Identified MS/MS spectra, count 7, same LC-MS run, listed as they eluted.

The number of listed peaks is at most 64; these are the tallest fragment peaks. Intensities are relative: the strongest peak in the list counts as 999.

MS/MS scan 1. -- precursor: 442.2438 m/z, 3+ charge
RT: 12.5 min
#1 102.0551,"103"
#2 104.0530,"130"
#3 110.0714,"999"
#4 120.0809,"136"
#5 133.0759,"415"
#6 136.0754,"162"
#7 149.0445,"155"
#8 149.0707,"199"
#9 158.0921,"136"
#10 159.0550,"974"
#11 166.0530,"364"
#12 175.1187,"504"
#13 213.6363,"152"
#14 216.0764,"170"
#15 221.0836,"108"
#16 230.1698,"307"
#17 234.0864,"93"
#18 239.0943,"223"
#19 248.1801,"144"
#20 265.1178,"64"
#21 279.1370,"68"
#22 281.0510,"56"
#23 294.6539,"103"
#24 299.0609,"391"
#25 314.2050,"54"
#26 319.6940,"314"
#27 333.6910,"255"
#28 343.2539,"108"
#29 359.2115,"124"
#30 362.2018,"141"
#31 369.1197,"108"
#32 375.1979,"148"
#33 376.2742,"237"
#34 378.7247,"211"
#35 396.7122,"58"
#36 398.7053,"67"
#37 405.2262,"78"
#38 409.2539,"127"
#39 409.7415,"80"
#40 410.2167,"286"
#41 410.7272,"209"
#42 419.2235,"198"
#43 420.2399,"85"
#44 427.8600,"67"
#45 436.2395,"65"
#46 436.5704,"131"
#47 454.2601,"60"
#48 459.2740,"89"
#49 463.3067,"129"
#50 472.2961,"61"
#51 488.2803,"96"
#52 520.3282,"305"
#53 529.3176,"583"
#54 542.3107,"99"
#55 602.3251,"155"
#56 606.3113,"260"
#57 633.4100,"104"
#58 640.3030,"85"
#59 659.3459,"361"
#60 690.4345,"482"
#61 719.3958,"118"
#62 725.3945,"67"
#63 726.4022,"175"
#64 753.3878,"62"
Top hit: [TMT6plex]-EIGHGNLAER
Reliability: almost certain, 99%
Modifications: a TMT 6/10/11-plex tag on the N-terminus
Neutral mass: 1323.710 Da
Residues the ladder does not order: A8-E9
Fragment matches: immonium E = 102.0551 | immonium H = 110.0714 | y1-NH3 = 158.0921 | y1 = 175.1187 | cleaved tag = 230.1698 | b4^2 = 333.6910 | b1 = 359.2115 | b5^2 = 362.2018 | y3 = 375.1979 | y7^2 = 398.7053 | b6-H2O^2 = 410.2167 | b6^2 = 419.2235 | precursor-H2O^3 = 436.2395 | precursor-NH3^3 = 436.5704 | b2 = 472.2961 | y4 = 488.2803 | b3 = 529.3176 | y5 = 602.3251 | y6 = 659.3459

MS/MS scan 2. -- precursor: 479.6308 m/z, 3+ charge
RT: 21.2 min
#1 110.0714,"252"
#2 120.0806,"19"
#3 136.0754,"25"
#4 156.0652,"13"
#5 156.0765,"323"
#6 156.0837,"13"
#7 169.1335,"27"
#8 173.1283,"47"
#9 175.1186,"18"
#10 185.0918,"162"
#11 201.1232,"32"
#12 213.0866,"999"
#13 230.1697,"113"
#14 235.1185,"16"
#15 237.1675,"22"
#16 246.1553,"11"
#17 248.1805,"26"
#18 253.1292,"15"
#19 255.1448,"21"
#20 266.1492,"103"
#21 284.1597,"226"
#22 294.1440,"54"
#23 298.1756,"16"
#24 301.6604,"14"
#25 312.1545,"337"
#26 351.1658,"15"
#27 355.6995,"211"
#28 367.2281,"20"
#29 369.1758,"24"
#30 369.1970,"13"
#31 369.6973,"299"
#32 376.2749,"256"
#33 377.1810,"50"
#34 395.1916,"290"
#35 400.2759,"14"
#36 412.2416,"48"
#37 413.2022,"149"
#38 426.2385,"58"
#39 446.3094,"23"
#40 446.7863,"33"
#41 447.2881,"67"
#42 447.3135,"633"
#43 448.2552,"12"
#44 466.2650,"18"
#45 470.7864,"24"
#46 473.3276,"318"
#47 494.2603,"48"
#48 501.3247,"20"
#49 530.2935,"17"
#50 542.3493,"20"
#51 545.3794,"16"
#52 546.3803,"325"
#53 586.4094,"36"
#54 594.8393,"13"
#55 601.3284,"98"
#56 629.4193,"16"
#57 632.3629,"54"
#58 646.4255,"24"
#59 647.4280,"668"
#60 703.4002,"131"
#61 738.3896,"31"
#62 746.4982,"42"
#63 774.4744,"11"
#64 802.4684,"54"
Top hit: [TMT6plex]-HYAHLIPK[TMT6plex]
Reliability: almost certain, 99%
Modifications: a TMT 6/10/11-plex tag on the N-terminus and a TMT 6/10/11-plex tag on K8
Neutral mass: 1435.871 Da
Residues the ladder does not order: none
Fragment matches: immonium H = 110.0714 | immonium Y = 136.0754 | cleaved tag = 230.1697 | y2^2 = 237.1675 | b1 = 367.2281 | b4^2 = 369.6973 | y1 = 376.2749 | b5^2 = 426.2385 | y2 = 473.3276 | b2 = 530.2935 | y3 = 586.4094 | b3 = 601.3284 | b4 = 738.3896

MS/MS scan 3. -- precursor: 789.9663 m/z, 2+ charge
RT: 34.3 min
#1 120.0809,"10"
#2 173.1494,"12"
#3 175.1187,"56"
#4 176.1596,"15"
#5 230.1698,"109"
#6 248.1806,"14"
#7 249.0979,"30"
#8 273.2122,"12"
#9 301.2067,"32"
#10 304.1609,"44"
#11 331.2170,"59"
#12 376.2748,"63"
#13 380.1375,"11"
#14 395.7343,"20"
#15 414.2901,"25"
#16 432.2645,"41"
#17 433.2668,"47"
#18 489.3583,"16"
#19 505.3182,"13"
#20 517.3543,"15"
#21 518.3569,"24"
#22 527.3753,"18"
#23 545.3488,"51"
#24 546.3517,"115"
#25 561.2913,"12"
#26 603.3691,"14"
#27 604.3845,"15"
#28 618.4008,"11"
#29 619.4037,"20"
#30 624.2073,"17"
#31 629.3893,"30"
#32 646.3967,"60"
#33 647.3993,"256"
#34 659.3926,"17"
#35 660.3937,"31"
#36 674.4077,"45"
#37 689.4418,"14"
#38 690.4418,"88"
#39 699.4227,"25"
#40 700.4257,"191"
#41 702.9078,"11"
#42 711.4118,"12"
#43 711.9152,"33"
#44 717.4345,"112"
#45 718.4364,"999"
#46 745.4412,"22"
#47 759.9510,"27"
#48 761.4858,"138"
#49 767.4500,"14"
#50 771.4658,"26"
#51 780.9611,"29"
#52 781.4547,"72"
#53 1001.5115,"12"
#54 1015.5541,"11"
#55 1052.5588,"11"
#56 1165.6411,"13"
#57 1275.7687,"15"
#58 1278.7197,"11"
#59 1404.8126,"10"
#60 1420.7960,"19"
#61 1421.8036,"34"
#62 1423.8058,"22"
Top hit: [TMT6plex]-ALLFDK[TMT6plex]EER
Reliability: highly likely, 90%
Modifications: a TMT 6/10/11-plex tag on the N-terminus and a TMT 6/10/11-plex tag on K6
Neutral mass: 1577.918 Da
Residues the ladder does not order: F4-D5, K6-E7
Fragment matches: immonium F = 120.0809 | y1 = 175.1187 | cleaved tag = 230.1698 | a1 = 273.2122 | b1 = 301.2067 | y2 = 304.1609 | y4^2 = 395.7343 | b2 = 414.2901 | b3 = 527.3753 | b7-H2O^2 = 629.3893 | b8^2 = 702.9078 | b5-H2O = 771.4658 | precursor-H2O^2 = 780.9611 | precursor-NH3^2 = 781.4547 | y6 = 1052.5588 | y7 = 1165.6411 | b7 = 1275.7687 | y8 = 1278.7197 | b8 = 1404.8126

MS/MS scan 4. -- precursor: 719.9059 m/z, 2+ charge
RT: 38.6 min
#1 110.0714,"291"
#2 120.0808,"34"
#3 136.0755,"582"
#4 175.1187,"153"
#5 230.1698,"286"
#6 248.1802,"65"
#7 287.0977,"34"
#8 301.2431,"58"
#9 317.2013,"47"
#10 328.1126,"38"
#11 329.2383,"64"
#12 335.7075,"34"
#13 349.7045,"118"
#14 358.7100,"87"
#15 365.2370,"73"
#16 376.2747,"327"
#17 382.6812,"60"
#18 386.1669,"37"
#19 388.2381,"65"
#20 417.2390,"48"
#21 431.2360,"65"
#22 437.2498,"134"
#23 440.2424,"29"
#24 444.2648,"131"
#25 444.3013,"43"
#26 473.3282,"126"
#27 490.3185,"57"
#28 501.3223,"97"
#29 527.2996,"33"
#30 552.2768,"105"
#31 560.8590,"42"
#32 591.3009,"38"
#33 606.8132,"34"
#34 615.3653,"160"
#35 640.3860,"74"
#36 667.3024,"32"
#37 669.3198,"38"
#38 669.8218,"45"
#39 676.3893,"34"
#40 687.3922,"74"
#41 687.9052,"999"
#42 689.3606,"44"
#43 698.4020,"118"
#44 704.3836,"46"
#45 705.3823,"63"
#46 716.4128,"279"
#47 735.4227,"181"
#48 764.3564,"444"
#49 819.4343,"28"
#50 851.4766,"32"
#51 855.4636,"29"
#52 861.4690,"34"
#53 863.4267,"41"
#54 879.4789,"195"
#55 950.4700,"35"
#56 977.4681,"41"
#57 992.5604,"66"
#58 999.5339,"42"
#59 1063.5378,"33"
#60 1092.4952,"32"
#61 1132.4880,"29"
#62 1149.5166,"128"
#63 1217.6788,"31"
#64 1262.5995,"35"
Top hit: [TMT6plex]-VDM[Oxidation]IPFDK[TMT6plex]
Reliability: highly likely, 90%
Modifications: a TMT 6/10/11-plex tag on the N-terminus, oxidation on M3 and a TMT 6/10/11-plex tag on K8
Neutral mass: 1437.797 Da
Residues the ladder does not order: P5-D7
Fragment matches: immonium F = 120.0808 | cleaved tag = 230.1698 | a1 = 301.2431 | b1 = 329.2383 | y1 = 376.2747 | b2 = 444.2648 | b3-CH4SO = 527.2996 | b3 = 591.3009 | b4-CH4SO = 640.3860 | a4 = 676.3893 | precursor-CH4SO^2 = 687.9052 | b4 = 704.3836 | y4 = 735.4227 | b7-CH4SO = 999.5339 | b7 = 1063.5378

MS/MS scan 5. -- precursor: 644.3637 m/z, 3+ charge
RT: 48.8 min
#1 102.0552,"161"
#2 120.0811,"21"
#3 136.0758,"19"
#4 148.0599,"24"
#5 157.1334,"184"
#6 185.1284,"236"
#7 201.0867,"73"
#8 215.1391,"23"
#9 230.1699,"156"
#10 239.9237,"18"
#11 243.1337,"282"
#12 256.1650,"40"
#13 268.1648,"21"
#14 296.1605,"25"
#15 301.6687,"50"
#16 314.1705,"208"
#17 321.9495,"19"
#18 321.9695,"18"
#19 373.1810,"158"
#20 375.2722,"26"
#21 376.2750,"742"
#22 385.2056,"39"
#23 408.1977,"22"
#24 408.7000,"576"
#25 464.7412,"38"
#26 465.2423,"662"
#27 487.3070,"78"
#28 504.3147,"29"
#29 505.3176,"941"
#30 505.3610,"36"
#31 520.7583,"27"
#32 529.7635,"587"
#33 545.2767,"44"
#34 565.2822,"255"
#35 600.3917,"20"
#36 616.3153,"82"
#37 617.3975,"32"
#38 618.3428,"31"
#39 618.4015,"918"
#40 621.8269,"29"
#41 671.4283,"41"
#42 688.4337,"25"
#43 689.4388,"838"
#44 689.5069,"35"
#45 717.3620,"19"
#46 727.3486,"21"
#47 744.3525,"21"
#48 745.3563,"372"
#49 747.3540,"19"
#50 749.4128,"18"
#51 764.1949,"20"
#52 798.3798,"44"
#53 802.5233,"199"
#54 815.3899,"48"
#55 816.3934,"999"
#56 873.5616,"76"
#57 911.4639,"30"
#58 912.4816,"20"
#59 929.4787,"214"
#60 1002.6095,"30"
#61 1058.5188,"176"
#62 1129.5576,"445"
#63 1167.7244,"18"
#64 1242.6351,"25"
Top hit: [TMT6plex]-GEEAEALEAIALEK[TMT6plex]
Reliability: almost certain, 99%
Modifications: a TMT 6/10/11-plex tag on the N-terminus and a TMT 6/10/11-plex tag on K14
Neutral mass: 1930.069 Da
Residues the ladder does not order: G1-E3
Fragment matches: immonium E = 102.0552 | AL-CO internal = 157.1334 | AL internal = 185.1284 | EA internal = 201.0867 | LE-CO internal = 215.1391 | cleaved tag = 230.1699 | LE internal = 243.1337 | AIA internal = 256.1650 | EAL-H2O internal = 296.1605 | EAL internal = 314.1705 | y1 = 376.2750 | AEAL internal = 385.2056 | y2-H2O = 487.3070 | y2 = 505.3176 | b3 = 545.2767 | y3-H2O = 600.3917 | b4 = 616.3153 | y3 = 618.4015 | y4-H2O = 671.4283 | y4 = 689.4388 | a5 = 717.3620 | b5-H2O = 727.3486 | b5 = 745.3563 | b6-H2O = 798.3798 | y5 = 802.5233 | b6 = 816.3934 | y6 = 873.5616 | b7-H2O = 911.4639 | b7 = 929.4787 | y7 = 1002.6095 | b8 = 1058.5188 | b9 = 1129.5576 | b10 = 1242.6351

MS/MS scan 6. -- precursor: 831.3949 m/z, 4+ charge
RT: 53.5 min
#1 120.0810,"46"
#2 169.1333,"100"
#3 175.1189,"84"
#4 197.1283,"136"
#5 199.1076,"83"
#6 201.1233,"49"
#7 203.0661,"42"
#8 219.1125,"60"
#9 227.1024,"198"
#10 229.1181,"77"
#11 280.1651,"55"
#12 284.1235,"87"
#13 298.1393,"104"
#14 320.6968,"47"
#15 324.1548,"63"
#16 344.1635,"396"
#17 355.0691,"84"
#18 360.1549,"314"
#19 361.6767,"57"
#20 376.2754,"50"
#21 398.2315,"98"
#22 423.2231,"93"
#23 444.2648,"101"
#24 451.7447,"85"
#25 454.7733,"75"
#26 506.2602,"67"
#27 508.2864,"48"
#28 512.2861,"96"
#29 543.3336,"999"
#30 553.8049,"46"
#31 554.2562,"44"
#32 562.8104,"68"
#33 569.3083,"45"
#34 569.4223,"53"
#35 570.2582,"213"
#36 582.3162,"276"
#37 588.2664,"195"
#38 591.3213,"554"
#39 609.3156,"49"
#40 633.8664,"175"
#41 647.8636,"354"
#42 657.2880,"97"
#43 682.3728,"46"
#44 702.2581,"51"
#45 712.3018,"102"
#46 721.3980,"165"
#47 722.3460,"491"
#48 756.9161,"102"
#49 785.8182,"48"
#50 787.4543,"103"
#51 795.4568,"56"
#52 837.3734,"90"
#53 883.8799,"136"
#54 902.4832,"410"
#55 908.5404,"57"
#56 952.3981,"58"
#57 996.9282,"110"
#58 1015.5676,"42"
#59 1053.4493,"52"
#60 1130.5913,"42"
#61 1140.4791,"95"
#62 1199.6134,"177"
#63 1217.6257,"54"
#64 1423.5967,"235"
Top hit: [TMT6plex]-DVVPFDLDSLPEPVM[Oxidation]PGESTDDPASYER
Reliability: almost certain, 99%
Modifications: a TMT 6/10/11-plex tag on the N-terminus and oxidation on M15
Neutral mass: 3321.550 Da
Residues the ladder does not order: D1-V2, P4-F5, P11-E12, P13-V14, P16-E18, P23-A24, S25-E27
Fragment matches: immonium F = 120.0810 | VP-CO internal = 169.1333 | y1 = 175.1189 | VP internal = 197.1283 | PE-CO internal = 199.1076 | SL internal = 201.1233 | DS internal = 203.0661 | PE internal = 227.1024 | DL internal = 229.1181 | PGE internal = 284.1235 | PEP internal = 324.1548 | PVM[Oxidation] internal = 344.1635 | PFD internal = 360.1549 | y6^2 = 361.6767 | PEPV internal = 423.2231 | b2 = 444.2648 | b3 = 543.3336 | y4 = 554.2562 | PEPVM[Oxidation] internal = 570.2582 | PFDLD internal = 588.2664 | y13^2 = 712.3018 | y6 = 722.3460 | y14^2 = 785.8182 | b5 = 787.4543 | y7 = 837.3734 | y16^2 = 883.8799 | b6 = 902.4832 | y8 = 952.3981 | y18^2 = 996.9282 | b7 = 1015.5676 | y9 = 1053.4493 | b8 = 1130.5913 | y10 = 1140.4791 | b9-H2O = 1199.6134 | b9 = 1217.6257 | y13 = 1423.5967

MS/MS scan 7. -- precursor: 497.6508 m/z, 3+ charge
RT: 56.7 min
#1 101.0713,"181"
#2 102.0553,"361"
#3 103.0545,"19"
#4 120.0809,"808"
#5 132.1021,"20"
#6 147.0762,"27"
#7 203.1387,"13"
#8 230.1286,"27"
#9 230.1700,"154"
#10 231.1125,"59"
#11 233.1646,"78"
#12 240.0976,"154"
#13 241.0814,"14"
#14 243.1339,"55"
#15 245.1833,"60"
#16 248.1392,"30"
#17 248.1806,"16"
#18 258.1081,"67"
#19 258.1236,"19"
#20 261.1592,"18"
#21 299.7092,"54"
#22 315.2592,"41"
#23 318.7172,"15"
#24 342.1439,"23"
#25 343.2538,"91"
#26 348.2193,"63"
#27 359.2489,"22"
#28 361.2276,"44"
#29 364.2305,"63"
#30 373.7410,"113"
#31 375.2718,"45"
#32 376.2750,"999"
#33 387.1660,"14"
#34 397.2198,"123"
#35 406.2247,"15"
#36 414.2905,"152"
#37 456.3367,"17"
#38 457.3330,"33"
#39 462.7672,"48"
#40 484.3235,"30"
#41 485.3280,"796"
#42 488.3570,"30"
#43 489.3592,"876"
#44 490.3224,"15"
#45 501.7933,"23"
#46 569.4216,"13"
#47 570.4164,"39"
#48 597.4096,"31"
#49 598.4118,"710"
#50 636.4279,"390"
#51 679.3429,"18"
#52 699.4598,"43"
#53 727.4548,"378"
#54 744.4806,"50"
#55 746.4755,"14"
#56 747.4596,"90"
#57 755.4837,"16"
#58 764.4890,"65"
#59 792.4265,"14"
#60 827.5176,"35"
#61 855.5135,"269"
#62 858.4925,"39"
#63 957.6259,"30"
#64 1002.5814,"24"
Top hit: [TMT6plex]-IAALEQFLK[TMT6plex]
Reliability: almost certain, 99%
Modifications: a TMT 6/10/11-plex tag on the N-terminus and a TMT 6/10/11-plex tag on K9
Neutral mass: 1489.931 Da
Residues the ladder does not order: none
Fragment matches: immonium Q = 101.0713 | immonium E = 102.0553 | immonium F = 120.0809 | cleaved tag = 230.1700 | FL-CO internal = 233.1646 | EQ-H2O internal = 240.0976 | LE internal = 243.1339 | y2^2 = 245.1833 | EQ internal = 258.1081 | FL internal = 261.1592 | a1 = 315.2592 | y3^2 = 318.7172 | b1 = 343.2538 | y1-NH3 = 359.2489 | y1 = 376.2750 | b2 = 414.2905 | a3 = 457.3330 | b3 = 485.3280 | y2 = 489.3592 | a4 = 570.4164 | b4 = 598.4118 | y3 = 636.4279 | a5 = 699.4598 | b5 = 727.4548 | y4-H2O = 746.4755 | y4-NH3 = 747.4596 | y4 = 764.4890 | a6 = 827.5176 | b6 = 855.5135 | b7 = 1002.5814

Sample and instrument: The material is from Oceanidesulfovibrio marinus. Experimental condition: run type: fraction series; strain: CS1; material: cells. Digestion enzyme: trypsin. Setup: Q Exactive Plus, HCD.